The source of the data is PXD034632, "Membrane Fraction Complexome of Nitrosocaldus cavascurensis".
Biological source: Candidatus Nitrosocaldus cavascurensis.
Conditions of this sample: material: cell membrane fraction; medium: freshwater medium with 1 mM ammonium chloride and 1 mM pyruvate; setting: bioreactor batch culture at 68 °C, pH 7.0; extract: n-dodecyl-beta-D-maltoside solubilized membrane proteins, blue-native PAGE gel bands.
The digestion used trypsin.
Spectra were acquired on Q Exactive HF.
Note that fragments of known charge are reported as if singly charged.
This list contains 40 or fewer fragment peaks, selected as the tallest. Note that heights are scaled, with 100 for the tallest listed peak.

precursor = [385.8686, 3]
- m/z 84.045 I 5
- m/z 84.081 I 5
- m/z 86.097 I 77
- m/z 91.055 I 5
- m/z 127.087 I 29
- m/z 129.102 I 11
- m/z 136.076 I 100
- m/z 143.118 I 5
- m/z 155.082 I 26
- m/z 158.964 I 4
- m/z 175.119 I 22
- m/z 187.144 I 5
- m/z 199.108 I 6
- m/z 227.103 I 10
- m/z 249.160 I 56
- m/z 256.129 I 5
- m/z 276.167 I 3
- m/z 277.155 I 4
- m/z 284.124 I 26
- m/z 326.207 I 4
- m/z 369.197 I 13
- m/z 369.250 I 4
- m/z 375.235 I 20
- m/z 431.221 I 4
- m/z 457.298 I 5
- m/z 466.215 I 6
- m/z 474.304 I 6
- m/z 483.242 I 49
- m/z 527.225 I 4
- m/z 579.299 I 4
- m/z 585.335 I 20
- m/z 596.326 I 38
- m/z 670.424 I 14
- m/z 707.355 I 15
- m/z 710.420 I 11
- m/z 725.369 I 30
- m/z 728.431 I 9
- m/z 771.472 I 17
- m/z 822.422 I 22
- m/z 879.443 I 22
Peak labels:
y1 175.119
y3 369.197
y4 483.242
y5 596.326
y6 725.369
y7 822.422
y8 879.443
b2 277.155
y4-NH3 466.215
y5-NH3 579.299
y6-H2O 707.355
a2 249.160
int GP-CO 127.087
int GP 155.082
int PE-CO 199.108
int PE 227.103
int GPE 284.124
immonium E-H2O 84.045
immonium L/I 86.097
immonium Y 136.076
Suggested sequence: YIGPEINGHR
ID confidence: 99%
Runners-up: none
Molecular formula: C51H78N16O15; Precursor error: +0.6 ppm; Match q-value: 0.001; From protein: YNCE-like beta-propeller domain-containing protein (NCAV_0415, A0A2K5APS5); Protein positions: 520-529; Order not fixed by the main ion series: Y1-I2, G8-H9